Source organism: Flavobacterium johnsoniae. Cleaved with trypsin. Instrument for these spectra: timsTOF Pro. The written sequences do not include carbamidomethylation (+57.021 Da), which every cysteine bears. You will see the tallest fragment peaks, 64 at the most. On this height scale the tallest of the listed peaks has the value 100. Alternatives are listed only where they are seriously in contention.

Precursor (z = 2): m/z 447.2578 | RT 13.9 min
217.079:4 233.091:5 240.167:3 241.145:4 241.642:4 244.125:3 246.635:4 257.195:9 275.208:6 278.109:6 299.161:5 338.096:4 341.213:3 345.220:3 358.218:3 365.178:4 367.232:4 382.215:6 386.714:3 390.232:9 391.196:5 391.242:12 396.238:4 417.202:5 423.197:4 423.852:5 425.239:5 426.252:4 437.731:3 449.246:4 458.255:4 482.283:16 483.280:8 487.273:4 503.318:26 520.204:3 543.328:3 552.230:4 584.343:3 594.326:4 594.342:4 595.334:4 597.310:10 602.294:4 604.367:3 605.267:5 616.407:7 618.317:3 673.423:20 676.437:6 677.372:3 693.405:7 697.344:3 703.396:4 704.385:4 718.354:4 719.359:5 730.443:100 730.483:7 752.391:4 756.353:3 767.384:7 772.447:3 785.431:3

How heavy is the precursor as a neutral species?
Multiplying (m/z − 1.00728) by 2 gives a neutral mass of 892.501 Da.

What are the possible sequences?
  YGGLIDKK: 0.99

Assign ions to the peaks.
y2-18 257.195; y2 275.208; b3 278.109; y3 390.232; b4 391.196; y4 503.318; y5 616.407; y6 673.423; y7 730.443